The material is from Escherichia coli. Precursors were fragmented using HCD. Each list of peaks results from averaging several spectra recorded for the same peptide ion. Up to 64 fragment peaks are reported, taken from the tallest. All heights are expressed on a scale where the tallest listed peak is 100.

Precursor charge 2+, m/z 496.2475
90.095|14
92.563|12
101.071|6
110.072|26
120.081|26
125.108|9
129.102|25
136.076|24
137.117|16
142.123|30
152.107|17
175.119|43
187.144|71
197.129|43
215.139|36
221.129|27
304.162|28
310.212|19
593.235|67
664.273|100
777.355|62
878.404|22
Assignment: LTLAGCEER
Reliability: 99%
Modified residues: none
Calculated mass: 990.4804 Da
Matched intensity: 68%
Cleavages seen: 6 of 8
Order not shown by the fragments: G5-E7
Interpreted peaks:
ion	m/z
y1 +R	175.119
y2 +E	304.162
y5 +GCE	593.235
y6 +A	664.273
y7 +L	777.355
y8 +T	878.404
b2 +LT	215.139
b2-H2O	197.129
b3-H2O	310.212
a2	187.144